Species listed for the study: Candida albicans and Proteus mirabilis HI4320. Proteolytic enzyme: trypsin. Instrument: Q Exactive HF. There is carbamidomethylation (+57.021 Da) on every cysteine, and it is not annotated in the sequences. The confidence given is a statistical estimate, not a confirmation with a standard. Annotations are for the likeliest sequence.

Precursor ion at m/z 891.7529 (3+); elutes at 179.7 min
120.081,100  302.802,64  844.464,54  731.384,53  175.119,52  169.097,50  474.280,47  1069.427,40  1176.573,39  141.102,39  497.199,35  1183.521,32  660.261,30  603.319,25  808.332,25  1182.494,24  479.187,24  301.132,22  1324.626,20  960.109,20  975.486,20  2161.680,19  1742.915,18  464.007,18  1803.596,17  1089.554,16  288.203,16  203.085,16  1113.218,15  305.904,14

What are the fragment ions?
[(175.119, "y1+ +R"), (288.203, "y2+ +I"), (474.280, "y3+ +W"), (603.319, "y4+ +E"), (731.384, "y5+ +Q"), (844.464, "y6+ +L"), (1089.554, "y8+ +NM"), (1176.573, "y9+ +S"), (497.199, "b4+"), (660.261, "b5+ +Y"), (1069.427, "b8+ +FFD"), (1182.494, "b9+ +L"), (479.187, "b4-H2O+"), (141.102, "int. PA-CO"), (169.097, "int. PA"), (120.081, "imm F")]

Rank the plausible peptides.
ETEHYFFDLPAFSNMLQEWIR
Posterior probability: 0.99
Other contenders: nothing close

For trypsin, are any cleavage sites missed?
No.

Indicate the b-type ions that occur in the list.
b4, b5, b8 and b9.